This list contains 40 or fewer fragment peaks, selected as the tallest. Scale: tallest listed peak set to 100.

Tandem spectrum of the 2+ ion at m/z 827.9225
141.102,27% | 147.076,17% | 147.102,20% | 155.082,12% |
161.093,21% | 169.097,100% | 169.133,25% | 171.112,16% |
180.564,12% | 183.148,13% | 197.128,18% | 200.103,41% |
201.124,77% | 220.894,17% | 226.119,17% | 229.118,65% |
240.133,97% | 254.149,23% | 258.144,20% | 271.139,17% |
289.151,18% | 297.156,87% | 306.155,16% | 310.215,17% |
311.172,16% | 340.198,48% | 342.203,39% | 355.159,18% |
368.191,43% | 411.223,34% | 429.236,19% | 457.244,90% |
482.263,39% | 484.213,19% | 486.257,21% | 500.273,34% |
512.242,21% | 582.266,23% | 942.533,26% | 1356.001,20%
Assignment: DLLSAVGSGGGAAAAPAAGAA
Confidence in the match: very likely
Molecular formula: C69H115N21O26
Theoretical neutral mass: 1653.8322 Da
Precursor mass error: -1.1 ppm
Bonds covered: 7 of 20
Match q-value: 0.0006
Protein match: Large ribosomal subunit protein P1 (MMYC01_201111, A0A175WEH6)
Taxon: Madurella mycetomatis
Neutral mass: 1653.830 Da
Order not shown by the fragments: D1-L2, V6-A15, P16-A17, A18-G19
Marked peaks: 161.093 y2, 200.103 y3-H2O, 201.124 a2, 229.118 b2, 240.133 internal AAP, 258.144 internal SAV, 271.139 y4-H2O, 289.151 y4, 297.156 internal PAAG, 311.172 internal AAAP, 342.203 b3, 411.223 b4-H2O, 429.236 b4, 457.244 y6, 482.263 b5-H2O, 500.273 b5

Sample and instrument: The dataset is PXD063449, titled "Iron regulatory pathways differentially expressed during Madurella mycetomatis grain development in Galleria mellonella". Sample: Madurella mycetomatis. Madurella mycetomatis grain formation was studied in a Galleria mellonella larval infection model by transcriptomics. Experimental condition: strain: MM55; material: mycelia; treatment: iron limitation; time: 7 days; medium: iron-deplete yeast nitrogen base with glucose and glutamine, pH 6.5; extract: SDS lysate, FASP tryptic digest. Protein cleavage by trypsin. Measured on Q Exactive (HCD).